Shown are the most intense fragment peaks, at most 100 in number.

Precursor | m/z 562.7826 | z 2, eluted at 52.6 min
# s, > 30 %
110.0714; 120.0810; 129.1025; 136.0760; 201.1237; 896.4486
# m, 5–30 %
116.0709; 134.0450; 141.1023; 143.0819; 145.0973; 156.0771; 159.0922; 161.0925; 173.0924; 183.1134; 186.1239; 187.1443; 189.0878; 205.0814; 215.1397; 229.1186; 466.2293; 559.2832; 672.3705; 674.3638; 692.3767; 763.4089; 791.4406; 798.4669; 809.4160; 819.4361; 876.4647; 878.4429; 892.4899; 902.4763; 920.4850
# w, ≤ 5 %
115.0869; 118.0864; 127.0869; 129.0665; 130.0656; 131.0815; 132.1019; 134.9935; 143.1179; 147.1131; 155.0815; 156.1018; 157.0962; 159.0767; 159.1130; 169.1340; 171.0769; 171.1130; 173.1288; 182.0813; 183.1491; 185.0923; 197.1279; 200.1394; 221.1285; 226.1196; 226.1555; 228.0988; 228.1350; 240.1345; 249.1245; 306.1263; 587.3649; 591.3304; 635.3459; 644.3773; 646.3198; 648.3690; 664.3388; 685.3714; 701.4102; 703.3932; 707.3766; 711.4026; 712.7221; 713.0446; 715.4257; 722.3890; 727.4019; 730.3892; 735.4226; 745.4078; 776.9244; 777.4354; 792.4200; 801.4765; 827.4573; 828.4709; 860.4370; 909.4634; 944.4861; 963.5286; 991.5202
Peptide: DISSRIFTAD (near certain, 99%)
Backbone bonds with an ion: 8 of 9
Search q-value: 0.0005
Source protein: ADP-ribosylation factor-like protein 2 (ARL2, P36404)
Protein positions: 175-184
Neutral mass: 1123.551 Da
Annotation:
imm(F): 120.0810
y1: 134.0450
a2: 201.1237
y2: 205.0814
b2: 229.1186
y3: 306.1263
b5: 559.2832
a6: 644.3773
b6: 672.3705
y6: 722.3890
a7: 791.4406
y7: 809.4160
b7: 819.4361
y8-H2O: 878.4429
a8: 892.4899
y8: 896.4486
b8-H2O: 902.4763
b8: 920.4850
a9: 963.5286
b9: 991.5202

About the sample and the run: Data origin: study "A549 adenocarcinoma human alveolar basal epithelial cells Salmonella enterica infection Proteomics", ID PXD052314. Species in the dataset: Escherichia coli and Homo sapiens. Sample conditions: strain: A549; material: cells. No protease digestion was performed before the peptides were measured. The instrument in this experiment was Orbitrap Exploris 480; ions were fragmented by HCD.